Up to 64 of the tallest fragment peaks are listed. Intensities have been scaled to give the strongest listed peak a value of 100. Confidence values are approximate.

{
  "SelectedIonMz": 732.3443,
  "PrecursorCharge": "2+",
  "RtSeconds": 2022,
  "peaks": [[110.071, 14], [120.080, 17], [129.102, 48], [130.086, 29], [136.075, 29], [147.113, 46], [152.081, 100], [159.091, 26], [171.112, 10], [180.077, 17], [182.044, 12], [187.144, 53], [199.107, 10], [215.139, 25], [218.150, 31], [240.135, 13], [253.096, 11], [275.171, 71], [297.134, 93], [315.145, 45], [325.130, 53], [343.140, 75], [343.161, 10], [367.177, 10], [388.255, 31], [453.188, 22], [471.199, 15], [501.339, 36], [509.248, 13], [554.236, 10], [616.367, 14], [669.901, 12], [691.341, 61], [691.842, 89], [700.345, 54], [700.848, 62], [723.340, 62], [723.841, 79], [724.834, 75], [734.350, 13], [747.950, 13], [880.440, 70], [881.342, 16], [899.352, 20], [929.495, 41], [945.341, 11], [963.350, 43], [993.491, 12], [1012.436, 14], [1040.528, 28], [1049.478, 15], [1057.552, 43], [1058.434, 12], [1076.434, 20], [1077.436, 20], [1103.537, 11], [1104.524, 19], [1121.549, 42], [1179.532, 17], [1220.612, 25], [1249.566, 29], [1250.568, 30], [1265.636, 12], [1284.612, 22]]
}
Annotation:
110.071  immonium H
129.102  y1-H2O
130.086  y1-NH3
136.075  immonium Y
147.113  y1
152.081  a1
171.112  internal-LG
180.077  b1
218.150  y2
275.171  y3
315.145  a2
325.130  b2-H2O
343.140  b2
388.255  y4
453.188  b3-H2O
471.199  b3
501.339  y5
554.236  b4-H2O
616.367  y6
700.345  prec-CH4SO^2
700.848  prec-CH4SO^2 iso1
723.340  prec-H2O^2
723.841  prec-H2O^2 iso1
899.352  b7-CH4SO
929.495  y9-CH4SO
945.341  b7-H2O
963.350  b7
993.491  y9
1012.436  b8-CH4SO
1057.552  y10-CH4SO
1076.434  b8
1077.436  b8 iso1
1103.537  y10-H2O
1104.524  y10-NH3
1121.549  y10
1220.612  y11-CH4SO
1284.612  y11
Leading candidate: [Acetyl]-HYQTM[Oxidation]EDLLGAK - fairly high
Mods: acetylation on the N-terminus and oxidation on M5
Molecular formula: C63H98N16O22S
Mass error: -1.5 ppm
Intensity explained: 62%
Order not fixed by the main ion series: T4-E6

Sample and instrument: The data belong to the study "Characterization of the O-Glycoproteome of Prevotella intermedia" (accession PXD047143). The analysed material came from Prevotella intermedia ATCC 25611 = DSM 20706. The proteins had been digested by trypsin. The peptides were measured on Orbitrap Fusion Lumos.